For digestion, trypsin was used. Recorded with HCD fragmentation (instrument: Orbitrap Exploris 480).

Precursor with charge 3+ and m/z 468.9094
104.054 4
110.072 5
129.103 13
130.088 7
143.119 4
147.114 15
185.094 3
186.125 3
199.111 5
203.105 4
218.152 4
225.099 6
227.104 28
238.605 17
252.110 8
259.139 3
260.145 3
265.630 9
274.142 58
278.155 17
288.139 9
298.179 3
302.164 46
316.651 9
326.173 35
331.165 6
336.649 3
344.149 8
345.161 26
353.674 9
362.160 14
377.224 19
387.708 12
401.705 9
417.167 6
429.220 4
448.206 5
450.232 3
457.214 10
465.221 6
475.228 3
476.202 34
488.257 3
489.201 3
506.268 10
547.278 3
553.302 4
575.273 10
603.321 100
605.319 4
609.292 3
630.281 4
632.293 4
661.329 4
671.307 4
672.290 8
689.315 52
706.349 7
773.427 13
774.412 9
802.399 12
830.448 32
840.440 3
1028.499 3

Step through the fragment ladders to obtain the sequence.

A neutral mass of 1403.706 Da follows from the precursor at m/z 468.9094 with charge 3+.

Take water plus a proton (19.018) as the start and read the y series from the C-terminus:
y1 147.114: +128.096 = K
y2 278.155: +131.041 = M
y3 377.224: +99.069 = V
y4 506.268: +129.044 = E
y5 603.321: +97.053 = P
y7 773.427: +170.106 = a mass that would fit A + V, or G + L/I
y8 830.448: +57.021 = G
Delta mass, final y ion to intact peptide (MH+): 574.27 = a gap (residues unknown)

b ions read from the N-terminal end; the starting point is a proton (1.007):
b2 225.099: +224.092 = a mass that would fit H + S
b3 362.160: +137.061 = H
b4 476.202: +114.042 = N
b5 575.273: +99.071 = V
b6 632.293: +57.020 = G
b7 689.315: +57.022 = G
b8 802.399: +113.084 = L/I
b10 1028.499: +226.100 = a mass that would fit E + P
Gap between the last b ion and the whole peptide (MH+, less water): 358.20 = a gap (residues unknown)

From these steps alone: <224.092>HNVGGLPEVMK. L stands for leucine or isoleucine, which have the same mass.

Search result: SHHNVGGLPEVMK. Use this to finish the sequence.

SH weighs 224.091, for the gap of 224.092.
Its calculated mass is 1403.698 Da, and the precursor gives 1403.706.

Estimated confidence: high
Annotated peaks: imm(M) at 104.05, imm(H) at 110.07, y1-H2O at 129.10, y1-NH3 at 130.09, y1 at 147.11, int PE-CO at 199.11, b2 at 225.10, int PE at 227.10, b4²⁺ at 238.61, int HN at 252.11, y2-H2O at 260.15, y2 at 278.16, b5²⁺ at 288.14, y5²⁺ at 302.16, b6²⁺ at 316.65, int PEV at 326.17, b7-NH3²⁺ at 336.65, b3-H2O at 344.15, b7²⁺ at 345.16, b3 at 362.16, y3 at 377.22, b8²⁺ at 401.71, a4 at 448.21, b9²⁺ at 450.23, int PEVM at 457.21, b4 at 476.20, y4-H2O at 488.26, y4 at 506.27, a5 at 547.28, b5 at 575.27, y5 at 603.32, b6 at 632.29, b7-H2O at 671.31, b7-NH3 at 672.29, b7 at 689.32, y7 at 773.43, b8 at 802.40, y8 at 830.45, b10 at 1028.50